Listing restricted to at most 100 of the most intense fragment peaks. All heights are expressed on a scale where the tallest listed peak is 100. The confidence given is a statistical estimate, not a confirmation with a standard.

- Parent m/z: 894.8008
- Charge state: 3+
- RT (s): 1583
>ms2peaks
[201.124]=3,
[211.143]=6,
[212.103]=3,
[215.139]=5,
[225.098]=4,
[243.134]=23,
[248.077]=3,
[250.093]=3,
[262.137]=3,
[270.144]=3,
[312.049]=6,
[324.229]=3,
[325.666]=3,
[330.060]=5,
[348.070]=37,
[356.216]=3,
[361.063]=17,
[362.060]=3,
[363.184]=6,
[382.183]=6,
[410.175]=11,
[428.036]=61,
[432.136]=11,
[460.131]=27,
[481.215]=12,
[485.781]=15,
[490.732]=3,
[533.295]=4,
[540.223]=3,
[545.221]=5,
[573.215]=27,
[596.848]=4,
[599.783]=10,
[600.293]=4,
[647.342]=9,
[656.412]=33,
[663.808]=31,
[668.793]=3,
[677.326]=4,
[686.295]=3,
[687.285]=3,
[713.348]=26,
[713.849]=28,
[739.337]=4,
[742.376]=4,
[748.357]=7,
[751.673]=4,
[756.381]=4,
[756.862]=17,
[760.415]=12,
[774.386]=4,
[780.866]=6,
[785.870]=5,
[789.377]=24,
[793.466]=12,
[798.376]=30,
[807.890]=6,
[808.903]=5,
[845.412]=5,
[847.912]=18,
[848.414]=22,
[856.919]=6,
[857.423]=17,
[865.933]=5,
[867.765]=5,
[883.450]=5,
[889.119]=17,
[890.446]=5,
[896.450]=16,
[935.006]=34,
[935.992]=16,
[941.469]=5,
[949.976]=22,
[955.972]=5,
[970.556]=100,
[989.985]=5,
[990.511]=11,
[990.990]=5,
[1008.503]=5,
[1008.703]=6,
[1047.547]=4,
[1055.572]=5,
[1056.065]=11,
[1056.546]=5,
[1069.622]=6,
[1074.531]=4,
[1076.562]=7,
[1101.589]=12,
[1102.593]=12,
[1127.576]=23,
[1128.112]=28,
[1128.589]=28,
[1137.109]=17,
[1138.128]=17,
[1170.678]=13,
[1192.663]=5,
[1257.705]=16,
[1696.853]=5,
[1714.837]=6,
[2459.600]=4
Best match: ANSHADVERFAQVSTVPIINGLTDK (confidence 0.99)
PTMs: none | Theoretical neutral mass: 2681.3773 Da | Intensity explained: 46% | Bonds covered: 14 of 24 | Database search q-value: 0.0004 | Organism: Caulobacter vibrioides | Order not shown by the fragments: A1-H4, D6-R9, F10-A11, P17-I18, G21-L22, D24-K25
What each peak is:
262.137 y2
363.184 y3
533.295 y5
647.342 y6
760.415 y7
970.556 y9
485.781 y9^2
1069.622 y10
1170.678 y11
1257.705 y12
1101.589 y20^2
1137.109 y21^2
410.175 b4
481.215 b5
490.732 b9^2
599.783 b11^2
663.808 b12^2
713.348 b13^2
756.862 b14^2
856.919 b16^2
1128.112 y21-H2O^2
1128.589 y21-NH3^2
748.357 b14-NH3^2
798.376 b15-H2O^2
847.912 b16-H2O^2
848.414 b16-NH3^2
896.450 b17-H2O^2
382.183 a4
889.119 precursor-NH3^3
201.124 TV internal
211.143 PI internal
215.139 LT internal
225.098 SH internal
324.229 PII internal
713.849 b13^2 isotope

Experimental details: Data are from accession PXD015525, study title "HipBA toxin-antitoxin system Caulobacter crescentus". Species sampled: Caulobacter vibrioides NA1000. The study examines three hipBA toxin-antitoxin modules in Caulobacter crescentus and their role in antibiotic persistence and phosphorylation of aminoacyl-tRNA synthetases. These runs are an initial phosphoproteome of unstressed wild-type NA1000 in exponential growth, analysed as strong cation exchange fractions enriched for phosphopeptides. Sample conditions: strain: NA1000; material: cells; genotype: wild type; time: exponential phase; medium: PYE; extract: SCX fraction, IMAC phosphopeptide enrichment. The peptides come from proteins digested with trypsin. Acquisition details: instrument Q Exactive, fragmentation HCD.